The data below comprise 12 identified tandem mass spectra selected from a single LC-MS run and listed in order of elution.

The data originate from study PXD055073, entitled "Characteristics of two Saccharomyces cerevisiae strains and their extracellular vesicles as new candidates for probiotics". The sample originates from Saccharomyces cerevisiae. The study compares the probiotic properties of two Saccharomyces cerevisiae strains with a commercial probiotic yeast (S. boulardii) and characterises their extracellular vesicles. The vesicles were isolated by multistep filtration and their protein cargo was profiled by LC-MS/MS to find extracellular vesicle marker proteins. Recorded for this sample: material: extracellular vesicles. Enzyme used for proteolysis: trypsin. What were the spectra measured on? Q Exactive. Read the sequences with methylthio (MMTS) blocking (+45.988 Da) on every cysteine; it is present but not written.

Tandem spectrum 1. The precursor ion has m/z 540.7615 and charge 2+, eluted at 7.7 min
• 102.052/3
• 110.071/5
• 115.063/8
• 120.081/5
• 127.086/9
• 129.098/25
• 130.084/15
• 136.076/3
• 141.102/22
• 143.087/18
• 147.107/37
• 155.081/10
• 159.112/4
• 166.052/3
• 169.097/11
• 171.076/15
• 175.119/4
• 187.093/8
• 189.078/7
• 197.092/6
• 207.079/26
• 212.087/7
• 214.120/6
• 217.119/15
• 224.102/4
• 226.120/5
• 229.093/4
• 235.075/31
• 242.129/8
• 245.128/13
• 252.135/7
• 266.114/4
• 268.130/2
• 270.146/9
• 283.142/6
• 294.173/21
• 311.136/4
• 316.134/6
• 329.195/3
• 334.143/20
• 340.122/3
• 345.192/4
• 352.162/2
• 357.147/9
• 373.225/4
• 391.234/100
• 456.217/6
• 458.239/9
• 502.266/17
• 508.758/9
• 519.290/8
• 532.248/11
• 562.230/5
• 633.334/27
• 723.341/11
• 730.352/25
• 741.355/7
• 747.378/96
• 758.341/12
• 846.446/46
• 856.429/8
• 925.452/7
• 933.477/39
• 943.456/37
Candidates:
1. M[+15.9949]SVNNQPFK (confidence 99%)
Mods: oxidation on M1; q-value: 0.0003; Protein's organism: Saccharomyces cerevisiae; Stretches of unproven order: P7-K9
Labelled peaks:
Imm-F: 120.081
b_2-64: 171.076
a_2: 207.079
int. VN: 214.120
int. QP: 226.120
int. NN: 229.093
b_2: 235.075
int. PF: 245.128
b_3-64: 270.146
b_3-18: 316.134
b_3: 334.143
y_3-18: 373.225
y_3: 391.234
int. VNNQ: 456.217
y_8-18^2: 458.239
y_4-17: 502.266
precursor-64^2: 508.758
y_4: 519.290
precursor-17^2: 532.248
b_5: 562.230
y_5: 633.334
b_7-64: 723.341
y_6-17: 730.352
y_6: 747.378
y_7: 846.446
y_8: 933.477

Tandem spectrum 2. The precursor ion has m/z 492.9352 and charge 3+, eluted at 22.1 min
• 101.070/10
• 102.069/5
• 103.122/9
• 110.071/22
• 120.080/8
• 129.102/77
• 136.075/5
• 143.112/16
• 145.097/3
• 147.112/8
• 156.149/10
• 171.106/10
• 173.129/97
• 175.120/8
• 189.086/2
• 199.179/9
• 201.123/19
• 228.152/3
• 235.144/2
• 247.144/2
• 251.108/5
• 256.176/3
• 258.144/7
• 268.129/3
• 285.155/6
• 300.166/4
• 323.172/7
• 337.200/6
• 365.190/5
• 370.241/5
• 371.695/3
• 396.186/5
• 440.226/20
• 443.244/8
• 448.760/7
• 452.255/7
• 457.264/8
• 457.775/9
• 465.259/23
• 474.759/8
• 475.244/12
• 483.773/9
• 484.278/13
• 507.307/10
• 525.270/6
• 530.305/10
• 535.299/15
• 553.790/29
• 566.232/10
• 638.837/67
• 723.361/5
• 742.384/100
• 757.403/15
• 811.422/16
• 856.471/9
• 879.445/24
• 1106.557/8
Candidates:
1. TVGIGGLHPDNIQR (confidence 99%)
Mods: none; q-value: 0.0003; Protein's organism: Saccharomyces cerevisiae; Stretches of unproven order: T1-V2, G6-L7, N11-Q13
Labelled peaks:
Imm-Q: 101.070
Imm-H: 110.071
a_2: 173.129
y_1: 175.120
b_2: 201.123
b_3: 258.144
int. GIGG: 285.155
y_5^2: 323.172
int. GGLH: 365.190
y_6^2: 371.695
y_7^2: 440.226
y_9^2: 525.270
y_4: 530.305
y_10^2: 553.790
y_12^2: 638.837
y_6: 742.384
y_7: 879.445
y_10: 1106.557

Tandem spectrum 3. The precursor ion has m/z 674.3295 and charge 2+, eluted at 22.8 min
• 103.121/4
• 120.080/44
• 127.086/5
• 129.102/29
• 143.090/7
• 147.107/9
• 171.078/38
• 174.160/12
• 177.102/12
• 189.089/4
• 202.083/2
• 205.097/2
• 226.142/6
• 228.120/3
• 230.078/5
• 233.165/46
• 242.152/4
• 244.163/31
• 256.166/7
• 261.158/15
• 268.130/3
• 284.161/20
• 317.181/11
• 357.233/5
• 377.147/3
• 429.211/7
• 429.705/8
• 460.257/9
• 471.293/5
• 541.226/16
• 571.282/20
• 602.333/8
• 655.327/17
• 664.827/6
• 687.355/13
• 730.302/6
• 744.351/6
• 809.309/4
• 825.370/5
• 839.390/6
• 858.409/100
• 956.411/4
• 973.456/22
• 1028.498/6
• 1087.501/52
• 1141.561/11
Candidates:
1. LFNDGNSENLPK (confidence 90%)
Mods: none; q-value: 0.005; Protein's organism: Saccharomyces cerevisiae; Stretches of unproven order: L1-F2, D4-N6, S7-E8, N9-L10, P11-K12
Labelled peaks:
Imm-F: 120.080
y_1-18: 129.102
a_2: 233.165
y_2: 244.163
b_2: 261.158
int. FND: 377.147
y_4: 471.293
y_6: 687.355
b_7-18: 730.302
y_9: 973.456
y_10: 1087.501

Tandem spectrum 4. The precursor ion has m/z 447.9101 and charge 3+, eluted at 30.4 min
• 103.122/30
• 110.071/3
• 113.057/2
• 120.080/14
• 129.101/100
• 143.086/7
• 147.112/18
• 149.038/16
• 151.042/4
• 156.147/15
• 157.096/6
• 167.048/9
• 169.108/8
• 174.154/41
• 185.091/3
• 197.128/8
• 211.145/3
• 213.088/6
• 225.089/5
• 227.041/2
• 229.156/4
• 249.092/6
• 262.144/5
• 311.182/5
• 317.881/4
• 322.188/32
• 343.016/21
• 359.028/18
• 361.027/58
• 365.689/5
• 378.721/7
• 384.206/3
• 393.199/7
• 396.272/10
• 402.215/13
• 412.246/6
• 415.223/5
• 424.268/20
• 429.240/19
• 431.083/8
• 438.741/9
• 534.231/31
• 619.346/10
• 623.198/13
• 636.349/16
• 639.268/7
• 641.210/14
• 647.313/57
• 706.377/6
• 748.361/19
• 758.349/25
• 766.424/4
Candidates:
1. RPGLPDSPIFDK (confidence 90%)
Mods: none; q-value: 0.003; Stretches of unproven order: R1-G3, P5-D6, P8-F10
Labelled peaks:
Imm-F: 120.080
y_1-18: 129.101
y_1: 147.112
y_2: 262.144
b_3: 311.182
a_4: 396.272
b_4: 424.268
y_5: 619.346
b_6: 636.349
y_6: 706.377

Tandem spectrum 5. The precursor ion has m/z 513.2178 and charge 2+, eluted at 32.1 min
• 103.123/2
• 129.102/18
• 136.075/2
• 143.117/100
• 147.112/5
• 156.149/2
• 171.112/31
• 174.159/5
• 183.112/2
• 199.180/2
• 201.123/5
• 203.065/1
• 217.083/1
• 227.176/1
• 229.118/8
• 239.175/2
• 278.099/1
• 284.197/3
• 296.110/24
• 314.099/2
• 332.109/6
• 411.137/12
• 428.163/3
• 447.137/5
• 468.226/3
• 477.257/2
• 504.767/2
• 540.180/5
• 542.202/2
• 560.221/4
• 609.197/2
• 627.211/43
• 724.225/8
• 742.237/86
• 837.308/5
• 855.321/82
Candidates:
1. GLLDSEDCK (confidence 99%)
Mods: only the fixed ones; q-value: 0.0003; Stretches of unproven order: G1-L2
Labelled peaks:
y_1-18: 129.102
a_2: 143.117
y_1: 147.112
b_2: 171.112
int. LL-28: 199.180
int. LD-28: 201.123
int. DS: 203.065
int. SE: 217.083
int. LL: 227.176
int. LD: 229.118
y_2-18: 278.099
b_3: 284.197
y_2: 296.110
int. DSE-18: 314.099
int. DSE: 332.109
y_3: 411.137
y_7^2: 428.163
int. DSED: 447.137
y_4: 540.180
y_5-18: 609.197
y_5: 627.211
y_6-18: 724.225
y_6: 742.237
y_7-18: 837.308
y_7: 855.321

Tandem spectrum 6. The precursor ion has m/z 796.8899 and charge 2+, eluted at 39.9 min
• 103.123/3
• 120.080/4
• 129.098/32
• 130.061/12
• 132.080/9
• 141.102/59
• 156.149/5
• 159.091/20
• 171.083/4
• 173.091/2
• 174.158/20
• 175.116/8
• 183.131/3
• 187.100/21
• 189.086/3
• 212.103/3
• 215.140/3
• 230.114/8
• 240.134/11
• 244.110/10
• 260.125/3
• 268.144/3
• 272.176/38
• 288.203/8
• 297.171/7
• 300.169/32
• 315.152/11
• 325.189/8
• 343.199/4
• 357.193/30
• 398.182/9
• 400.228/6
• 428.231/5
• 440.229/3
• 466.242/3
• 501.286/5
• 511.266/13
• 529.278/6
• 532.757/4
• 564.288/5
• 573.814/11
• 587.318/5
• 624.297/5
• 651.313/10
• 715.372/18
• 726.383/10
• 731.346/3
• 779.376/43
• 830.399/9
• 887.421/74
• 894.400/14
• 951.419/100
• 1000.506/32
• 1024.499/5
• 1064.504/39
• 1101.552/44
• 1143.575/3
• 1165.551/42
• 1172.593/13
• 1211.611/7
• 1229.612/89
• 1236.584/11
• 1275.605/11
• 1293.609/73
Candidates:
1. LWGATIGDQSM[+15.9949]ELR (confidence 99%)
Mods: oxidation on M11; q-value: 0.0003; Protein's organism: Saccharomyces cerevisiae; Stretches of unproven order: L1-W2, M11-E12
Labelled peaks:
Imm-W: 159.091
int. AT: 173.091
y_1: 175.116
int. GAT-18: 212.103
int. TI: 215.140
int. GAT: 230.114
int. WG: 244.110
a_2: 272.176
y_2: 288.203
b_2: 300.169
int. GATI: 343.199
b_3: 357.193
b_4: 428.231
a_5: 501.286
b_5-18: 511.266
b_5: 529.278
y_9^2: 532.757
y_4: 564.288
y_5-64: 587.318
y_5: 651.313
y_6-64: 715.372
y_13-18^2: 731.346
y_6: 779.376
y_7-64: 830.399
y_8-64: 887.421
y_7: 894.400
y_8: 951.419
y_9-64: 1000.506
y_9: 1064.504
y_10-64: 1101.552
y_10: 1165.551
y_11-64: 1172.593
y_12-64: 1229.612
y_11: 1236.584
y_12-18: 1275.605
y_12: 1293.609

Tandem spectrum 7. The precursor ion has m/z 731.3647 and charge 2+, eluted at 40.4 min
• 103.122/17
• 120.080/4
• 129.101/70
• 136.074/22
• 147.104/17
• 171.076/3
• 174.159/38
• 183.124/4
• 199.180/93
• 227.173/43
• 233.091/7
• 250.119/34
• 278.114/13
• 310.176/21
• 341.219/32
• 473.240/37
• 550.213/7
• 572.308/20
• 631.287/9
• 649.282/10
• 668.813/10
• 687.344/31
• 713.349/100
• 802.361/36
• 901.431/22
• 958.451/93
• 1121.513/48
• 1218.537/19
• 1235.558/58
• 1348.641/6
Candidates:
1. LLNYGVDDVYYK (confidence 99%)
Mods: none; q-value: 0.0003; Protein's organism: Saccharomyces cerevisiae; Stretches of unproven order: Y11-K12
Labelled peaks:
y_1-18: 129.101
Imm-Y: 136.074
a_2: 199.180
b_2: 227.173
int. NY-28: 250.119
int. NY: 278.114
y_2: 310.176
b_3: 341.219
y_3: 473.240
y_4: 572.308
y_6: 802.361
y_7: 901.431
y_8: 958.451
y_9: 1121.513
y_10-17: 1218.537
y_10: 1235.558
y_11: 1348.641

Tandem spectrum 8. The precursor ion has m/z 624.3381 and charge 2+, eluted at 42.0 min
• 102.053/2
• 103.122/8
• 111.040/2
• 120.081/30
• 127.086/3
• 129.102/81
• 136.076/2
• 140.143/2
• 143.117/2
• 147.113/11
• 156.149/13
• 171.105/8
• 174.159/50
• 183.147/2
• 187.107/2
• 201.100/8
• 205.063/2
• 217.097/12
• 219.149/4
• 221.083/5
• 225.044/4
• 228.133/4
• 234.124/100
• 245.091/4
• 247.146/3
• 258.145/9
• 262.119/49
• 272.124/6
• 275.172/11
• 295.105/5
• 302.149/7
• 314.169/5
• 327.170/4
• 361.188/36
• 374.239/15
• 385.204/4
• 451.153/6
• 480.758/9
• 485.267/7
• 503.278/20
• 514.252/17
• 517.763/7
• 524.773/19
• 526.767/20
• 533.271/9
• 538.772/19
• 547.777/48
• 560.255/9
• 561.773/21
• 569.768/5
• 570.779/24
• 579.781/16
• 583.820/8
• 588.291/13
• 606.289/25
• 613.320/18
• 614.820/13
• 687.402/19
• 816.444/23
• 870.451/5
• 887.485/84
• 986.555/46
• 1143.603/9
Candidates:
1. NFVAEALEVQK (confidence 99%)
Mods: none; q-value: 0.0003; Protein's organism: Saccharomyces cerevisiae; Stretches of unproven order: N1-F2, A6-L7
Labelled peaks:
Imm-F: 120.081
y_1-18: 129.102
y_1: 147.113
int. FV-28: 219.149
int. VQ: 228.133
a_2: 234.124
b_2-17: 245.091
int. FV: 247.146
y_2-17: 258.145
b_2: 262.119
int. AEA: 272.124
y_2: 275.172
int. EAL: 314.169
b_3: 361.188
y_3: 374.239
y_4-18: 485.267
y_4: 503.278
y_6: 687.402
y_7: 816.444
y_8-17: 870.451
y_8: 887.485
y_9: 986.555

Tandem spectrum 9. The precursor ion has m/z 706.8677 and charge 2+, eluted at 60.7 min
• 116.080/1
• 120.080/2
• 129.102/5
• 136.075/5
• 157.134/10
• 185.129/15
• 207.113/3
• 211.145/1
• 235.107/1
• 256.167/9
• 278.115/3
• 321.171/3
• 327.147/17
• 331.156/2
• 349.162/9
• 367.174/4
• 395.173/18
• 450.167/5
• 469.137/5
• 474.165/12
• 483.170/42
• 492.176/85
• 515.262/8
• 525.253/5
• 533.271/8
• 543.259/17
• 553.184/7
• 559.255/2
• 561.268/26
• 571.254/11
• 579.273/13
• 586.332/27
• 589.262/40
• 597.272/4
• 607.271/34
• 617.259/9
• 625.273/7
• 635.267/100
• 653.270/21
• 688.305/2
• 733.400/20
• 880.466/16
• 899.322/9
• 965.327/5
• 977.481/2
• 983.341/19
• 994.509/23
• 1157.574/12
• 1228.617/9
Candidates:
1. ALAYNFFPSLNR (confidence 99%)
Mods: none; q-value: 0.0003; Protein's organism: Saccharomyces cerevisiae; Stretches of unproven order: A1-L2, P8-R12
Labelled peaks:
Imm-F: 120.080
Imm-Y: 136.075
a_2: 157.134
b_2: 185.129
b_3: 256.167
b_5-18: 515.262
b_5: 533.271
y_5: 586.332
y_6: 733.400
y_7: 880.466
y_8-17: 977.481
y_8: 994.509
y_9: 1157.574
y_10: 1228.617

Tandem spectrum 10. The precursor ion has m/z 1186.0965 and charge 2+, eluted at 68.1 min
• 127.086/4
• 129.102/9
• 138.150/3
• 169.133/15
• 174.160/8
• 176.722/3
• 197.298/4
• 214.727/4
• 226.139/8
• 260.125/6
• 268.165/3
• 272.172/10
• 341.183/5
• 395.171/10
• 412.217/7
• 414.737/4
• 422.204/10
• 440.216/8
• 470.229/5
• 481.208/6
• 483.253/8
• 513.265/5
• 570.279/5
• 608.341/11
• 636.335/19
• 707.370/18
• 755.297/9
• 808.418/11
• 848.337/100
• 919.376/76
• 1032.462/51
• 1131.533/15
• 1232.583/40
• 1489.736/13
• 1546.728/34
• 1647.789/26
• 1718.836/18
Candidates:
1. QIASGPVATGGSITVLAPDSCQPR (confidence 90%)
Mods: only the fixed ones; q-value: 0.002; Stretches of unproven order: Q1-V7, G11-I13, P18-Q22, P23-R24
Labelled peaks:
int. PVA: 268.165
y_2: 272.172
int. SGPV: 341.183
b_5-17: 440.216
b_7-17: 636.335
b_8-17: 707.370
b_9-17: 808.418
y_7: 848.337
y_8: 919.376
y_9: 1032.462
y_10: 1131.533
y_11: 1232.583
y_14: 1489.736
y_15: 1546.728
y_16: 1647.789
y_17: 1718.836

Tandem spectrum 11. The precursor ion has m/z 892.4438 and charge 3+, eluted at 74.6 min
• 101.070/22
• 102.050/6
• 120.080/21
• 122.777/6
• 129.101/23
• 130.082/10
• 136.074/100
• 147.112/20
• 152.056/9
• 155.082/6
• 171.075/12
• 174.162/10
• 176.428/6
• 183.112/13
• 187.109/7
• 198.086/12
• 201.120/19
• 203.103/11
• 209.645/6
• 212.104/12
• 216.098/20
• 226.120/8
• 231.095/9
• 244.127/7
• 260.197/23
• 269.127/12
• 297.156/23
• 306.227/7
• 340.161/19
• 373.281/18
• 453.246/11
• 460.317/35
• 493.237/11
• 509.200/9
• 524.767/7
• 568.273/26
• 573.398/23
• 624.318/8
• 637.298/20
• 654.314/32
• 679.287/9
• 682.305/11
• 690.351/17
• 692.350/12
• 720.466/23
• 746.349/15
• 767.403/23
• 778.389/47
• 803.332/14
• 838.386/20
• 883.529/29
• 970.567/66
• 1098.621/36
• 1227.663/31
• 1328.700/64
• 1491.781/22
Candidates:
1. VTNPGNAIDSSQYTEQSYFLSLLK (confidence 99%)
Mods: none; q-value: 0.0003; Protein's organism: Saccharomyces cerevisiae; Stretches of unproven order: V1-T2, N3-A7, D9-Q12
Labelled peaks:
Imm-Q: 101.070
Imm-F: 120.080
y_1-18: 129.101
Imm-Y: 136.074
y_1: 147.112
int. PG: 155.082
b_2-18: 183.112
int. TN-18: 198.086
b_2: 201.120
int. NP: 212.104
int. TN: 216.098
y_2: 260.197
int. NPG: 269.127
b_3-18: 297.156
int. PGNA: 340.161
y_3: 373.281
int. PGNAI: 453.246
y_4: 460.317
int. PGNAID: 568.273
y_5: 573.398
b_7-17: 637.298
b_7: 654.314
y_6: 720.466
b_8: 767.403
y_7: 883.529
y_8: 970.567
y_9: 1098.621
y_10: 1227.663
y_11: 1328.700
y_12: 1491.781

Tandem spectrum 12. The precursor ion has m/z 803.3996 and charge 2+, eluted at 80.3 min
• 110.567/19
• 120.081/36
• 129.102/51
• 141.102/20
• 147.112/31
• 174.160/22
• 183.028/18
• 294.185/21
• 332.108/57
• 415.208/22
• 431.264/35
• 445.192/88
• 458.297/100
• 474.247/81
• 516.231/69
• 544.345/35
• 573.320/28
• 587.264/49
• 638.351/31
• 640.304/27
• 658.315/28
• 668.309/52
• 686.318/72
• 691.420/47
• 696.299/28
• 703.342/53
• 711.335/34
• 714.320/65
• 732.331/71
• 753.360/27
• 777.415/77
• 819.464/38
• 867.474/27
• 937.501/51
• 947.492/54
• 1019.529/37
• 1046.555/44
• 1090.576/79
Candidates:
1. [+42.0106]-SSDLAAELGFDPTLK (confidence 90%)
Mods: acetylation on the N-terminus; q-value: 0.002; Protein's organism: Saccharomyces cerevisiae; Stretches of unproven order: S1-D3, E7-L8, G9-F10, P12-L14
Labelled peaks:
Imm-F: 120.081
y_1-18: 129.102
y_1: 147.112
b_3: 332.108
b_4: 445.192
y_4: 458.297
b_5: 516.231
y_5: 573.320
b_6: 587.264
y_7: 777.415
y_9: 1019.529
y_10: 1090.576